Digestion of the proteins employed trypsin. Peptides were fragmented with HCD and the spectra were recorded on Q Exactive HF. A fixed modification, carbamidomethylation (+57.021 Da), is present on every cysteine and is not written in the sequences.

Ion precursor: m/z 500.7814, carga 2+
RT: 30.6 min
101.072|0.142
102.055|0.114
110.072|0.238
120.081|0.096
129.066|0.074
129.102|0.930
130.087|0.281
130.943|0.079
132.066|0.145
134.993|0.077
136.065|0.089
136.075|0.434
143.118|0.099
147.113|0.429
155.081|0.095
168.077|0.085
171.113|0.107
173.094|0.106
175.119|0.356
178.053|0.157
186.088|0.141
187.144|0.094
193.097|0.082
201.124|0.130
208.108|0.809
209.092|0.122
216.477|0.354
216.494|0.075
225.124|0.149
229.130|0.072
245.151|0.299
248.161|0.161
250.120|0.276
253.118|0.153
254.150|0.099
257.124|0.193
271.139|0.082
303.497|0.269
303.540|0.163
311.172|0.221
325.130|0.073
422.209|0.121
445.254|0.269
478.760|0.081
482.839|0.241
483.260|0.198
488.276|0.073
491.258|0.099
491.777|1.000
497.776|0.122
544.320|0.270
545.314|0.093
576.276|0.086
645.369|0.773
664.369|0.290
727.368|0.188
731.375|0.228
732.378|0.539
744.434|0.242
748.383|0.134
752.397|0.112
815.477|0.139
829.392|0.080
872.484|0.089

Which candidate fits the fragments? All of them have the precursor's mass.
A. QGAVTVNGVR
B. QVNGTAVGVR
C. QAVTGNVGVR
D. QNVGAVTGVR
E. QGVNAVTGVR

The answer is A, QGAVTVNGVR. b and y ions with a match: 10 for A, 3 for B, 4 for C, 3 for D and 5 for E.

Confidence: 99%
Annotation:
m/z 101.072: a1
m/z 168.077: b2-H2O
m/z 175.119: y1
m/z 186.088: b2
m/z 229.130: a3
m/z 257.124: b3
m/z 271.139: internal VNG
m/z 445.254: y4
m/z 491.777: precursor-H2O^2
m/z 544.320: y5
m/z 645.369: y6
m/z 727.368: b8
m/z 744.434: y7
m/z 815.477: y8
m/z 872.484: y9